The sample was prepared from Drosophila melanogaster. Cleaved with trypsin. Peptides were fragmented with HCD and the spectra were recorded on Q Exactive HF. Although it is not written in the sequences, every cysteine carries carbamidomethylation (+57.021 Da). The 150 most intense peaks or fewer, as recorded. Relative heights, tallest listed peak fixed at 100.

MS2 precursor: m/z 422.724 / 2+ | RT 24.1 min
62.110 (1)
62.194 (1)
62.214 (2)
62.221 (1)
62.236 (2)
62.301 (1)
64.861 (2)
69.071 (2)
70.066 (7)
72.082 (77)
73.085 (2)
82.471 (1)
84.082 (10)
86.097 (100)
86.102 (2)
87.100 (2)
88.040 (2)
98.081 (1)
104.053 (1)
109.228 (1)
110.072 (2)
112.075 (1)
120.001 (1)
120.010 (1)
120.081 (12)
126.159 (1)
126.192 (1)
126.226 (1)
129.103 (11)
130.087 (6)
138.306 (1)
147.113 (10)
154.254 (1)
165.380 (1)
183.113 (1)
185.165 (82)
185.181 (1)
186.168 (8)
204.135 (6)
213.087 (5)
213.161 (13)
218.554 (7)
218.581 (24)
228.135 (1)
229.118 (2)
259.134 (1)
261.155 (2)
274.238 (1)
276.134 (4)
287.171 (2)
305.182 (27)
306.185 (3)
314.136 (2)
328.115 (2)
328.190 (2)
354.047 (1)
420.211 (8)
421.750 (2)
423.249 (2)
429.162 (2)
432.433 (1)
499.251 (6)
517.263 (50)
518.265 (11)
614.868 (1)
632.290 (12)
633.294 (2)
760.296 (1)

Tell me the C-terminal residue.
Lysine, written K.

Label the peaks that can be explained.
ion	m/z
y1	147.113
y2	204.135
y3	305.182
y4	420.211
y5	517.263
y5²⁺	259.134
y6	632.290
b2	213.161
b3	328.190
y1-H2O	129.103
y1-NH3	130.087
y3-H2O	287.171
y5-H2O	499.251
a2	185.165
internal DP	213.087
internal ID	229.118
internal PDT	314.136
internal DPD	328.115
internal DPDT	429.162
immonium P	70.066
immonium V	72.082
immonium K-NH3	84.082
immonium L/I	86.097
immonium D	88.040
immonium V isotope	73.085
immonium L/I isotope	87.100
a2 isotope	186.168
y3 isotope	306.185
y5 isotope	518.265
y6 isotope	633.294

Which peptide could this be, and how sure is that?
VIDPDTGK (near certain)

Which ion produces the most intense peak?
m/z: 86.097 | Ion: immonium L/I | Description: the immonium ion of leucine or isoleucine

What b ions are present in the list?
b2 and b3.

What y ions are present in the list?
y1, y2, y3, y4, y5 and y6.